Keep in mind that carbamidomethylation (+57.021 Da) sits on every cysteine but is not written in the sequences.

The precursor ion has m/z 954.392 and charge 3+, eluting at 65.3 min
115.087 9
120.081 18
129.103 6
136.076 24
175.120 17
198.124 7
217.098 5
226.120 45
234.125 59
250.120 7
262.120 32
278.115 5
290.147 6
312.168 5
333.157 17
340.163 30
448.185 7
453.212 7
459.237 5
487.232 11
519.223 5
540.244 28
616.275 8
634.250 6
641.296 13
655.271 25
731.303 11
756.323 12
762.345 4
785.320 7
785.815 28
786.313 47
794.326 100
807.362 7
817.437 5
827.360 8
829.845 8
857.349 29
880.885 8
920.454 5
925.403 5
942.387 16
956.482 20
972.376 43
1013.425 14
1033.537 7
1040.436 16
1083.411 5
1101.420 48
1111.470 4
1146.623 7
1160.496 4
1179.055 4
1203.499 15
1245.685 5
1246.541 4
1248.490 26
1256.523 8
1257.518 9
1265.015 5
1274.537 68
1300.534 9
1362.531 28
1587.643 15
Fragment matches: 175.120 y1, 290.147 y2, 453.212 y3, 540.244 y4, 655.271 y5, 786.313 y6, 857.349 y7, 972.376 y8, 1101.420 y9, 1248.490 y10, 1362.531 y11, 1587.643 y13, 794.326 y13++, 829.845 y14++, 1265.015 y21++, 1300.534 y22++, 262.120 b2, 333.157 b3, 448.185 b4, 519.223 b5, 634.250 b6, 762.345 b7, 925.403 b8, 1040.436 b9, 1203.499 b10, 1274.537 b11, 880.885 b15++, 1083.411 y9-H2O, 785.320 y13-H2O++, 785.815 y13-NH3++, 1256.523 b11-H2O, 1257.518 b11-NH3, 234.125 a2, 1246.541 a11, 198.124 PQ-CO internal, 226.120 PQ internal, 340.163 PQN internal, 487.232 PQNF internal, 616.275 PQNFE internal, 731.303 PQNFED internal, 120.081 immonium F, 136.076 immonium Y
Suggested sequence: NFADADKYDYAPQNFEDAMDSYDR (high)
Modifications: none | Theoretical neutral mass: 2860.1559 Da | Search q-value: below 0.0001 | Order not shown by the fragments: N1-F2, P12-Q13

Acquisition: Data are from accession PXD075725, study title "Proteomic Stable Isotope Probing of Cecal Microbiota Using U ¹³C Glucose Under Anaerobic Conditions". Experimental condition: organism: mouse cecal microbiota; treatment: 100% U-13C glucose labelling; medium: deoxygenated M9 medium with 0.3 g/L sodium thioglycolate; setting: anaerobic incubation. Enzymatic digestion was performed using trypsin. The fragmentation method was HCD, and the measurements were made on Orbitrap Fusion Lumos.